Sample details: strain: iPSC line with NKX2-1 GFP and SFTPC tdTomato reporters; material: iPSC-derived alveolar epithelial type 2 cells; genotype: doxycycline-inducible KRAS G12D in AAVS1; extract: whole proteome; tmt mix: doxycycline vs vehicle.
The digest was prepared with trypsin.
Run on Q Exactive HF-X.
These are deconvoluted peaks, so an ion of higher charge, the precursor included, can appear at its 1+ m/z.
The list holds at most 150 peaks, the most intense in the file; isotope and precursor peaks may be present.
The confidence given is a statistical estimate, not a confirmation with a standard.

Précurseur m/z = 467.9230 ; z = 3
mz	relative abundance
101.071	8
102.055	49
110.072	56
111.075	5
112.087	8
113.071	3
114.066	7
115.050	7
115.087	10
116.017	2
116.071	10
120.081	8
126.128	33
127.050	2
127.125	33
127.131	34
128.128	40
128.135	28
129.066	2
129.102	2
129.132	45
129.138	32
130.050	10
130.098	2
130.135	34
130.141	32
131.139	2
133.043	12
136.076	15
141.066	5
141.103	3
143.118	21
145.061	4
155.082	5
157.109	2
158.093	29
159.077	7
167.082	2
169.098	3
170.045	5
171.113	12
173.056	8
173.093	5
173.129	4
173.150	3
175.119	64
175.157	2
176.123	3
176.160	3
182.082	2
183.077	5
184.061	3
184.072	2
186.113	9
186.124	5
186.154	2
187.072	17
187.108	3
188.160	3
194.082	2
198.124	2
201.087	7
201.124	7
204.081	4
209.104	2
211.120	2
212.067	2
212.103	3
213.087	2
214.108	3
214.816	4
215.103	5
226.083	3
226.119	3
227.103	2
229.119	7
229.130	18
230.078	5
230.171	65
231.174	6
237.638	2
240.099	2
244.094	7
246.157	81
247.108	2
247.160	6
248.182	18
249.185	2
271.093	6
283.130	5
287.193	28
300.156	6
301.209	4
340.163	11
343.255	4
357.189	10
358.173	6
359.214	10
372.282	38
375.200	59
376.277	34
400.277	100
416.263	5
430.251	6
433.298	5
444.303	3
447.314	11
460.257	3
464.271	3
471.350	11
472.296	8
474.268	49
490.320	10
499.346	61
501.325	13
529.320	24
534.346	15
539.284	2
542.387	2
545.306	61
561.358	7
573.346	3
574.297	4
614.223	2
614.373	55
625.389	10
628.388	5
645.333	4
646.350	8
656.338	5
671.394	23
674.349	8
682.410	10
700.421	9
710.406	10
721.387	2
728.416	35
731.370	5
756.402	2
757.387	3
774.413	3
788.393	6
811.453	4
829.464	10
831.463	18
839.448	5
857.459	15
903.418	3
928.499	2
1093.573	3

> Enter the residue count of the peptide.
The peptide has 12 residues.

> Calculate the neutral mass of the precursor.
1400.747 Da, i.e. (m/z − 1.00728) × 3.

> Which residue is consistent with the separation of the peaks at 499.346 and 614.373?
The gap is 115.027, which matches aspartate (D), residue mass 115.027.

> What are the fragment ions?
102.06 (imm E); 112.09 (imm R-NH3); 115.05 (internal GG); 126.13 (reporter ion); 127.13 (reporter ion); 127.13 (reporter ion); 128.13 (reporter ion); 128.14 (reporter ion); 129.13 (reporter ion); 129.14 (reporter ion); 130.14 (reporter ion); 130.14 (reporter ion); 131.14 (reporter ion); 143.12 (internal AV-CO); 145.06 (internal DG-CO); 157.11 (y1-H2O); 158.09 (y1-NH3); 159.08 (internal GE-CO); 171.11 (internal AV); 173.06 (internal DG); 173.09 (internal EA-CO); 175.12 (y1); 176.12 (y1 iso1); 183.08 (internal EA-H2O); 187.07 (internal GE); 187.11 (internal VD-CO); 201.09 (internal EA); 201.12 (internal VE-CO); 215.10 (internal VD); 226.08 (internal GGE-H2O); 229.12 (internal VE); 229.13 (y2-NH3); 230.08 (internal DGG); 230.17 (tag ion); 231.17 (tag ion iso1); 237.64 (y4^2); 244.09 (internal GGE); 246.16 (y2); 247.16 (y2 iso1); 287.19 (b1); 300.16 (internal EAV); 357.19 (y3-H2O); 358.17 (y3-NH3); 372.28 (a2); 375.20 (y3); 400.28 (b2); 471.35 (a3); 474.27 (y4); 499.35 (b3); 545.31 (y5); 614.37 (b4); 656.34 (y6-H2O); 671.39 (b5); 674.35 (y6); 700.42 (a6); 710.41 (b6-H2O); 728.42 (b6); 731.37 (y7); 788.39 (y8); 829.46 (a7); 839.45 (b7-H2O); 857.46 (b7); 903.42 (y9); 928.50 (b8)

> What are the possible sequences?
[+229.1629]-GLVDGGEAVEAR
ID confidence: 0.99
Alternative assignments: none

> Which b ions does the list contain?
b1, b2, b3, b4, b5, b6, b7 and b8.

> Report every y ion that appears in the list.
y1, y2, y3, y4, y5, y6, y7, y8 and y9.

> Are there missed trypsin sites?
Missed sites: 0.

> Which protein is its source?
Cingulin (CGN, Q9P2M7), residues 751 to 762.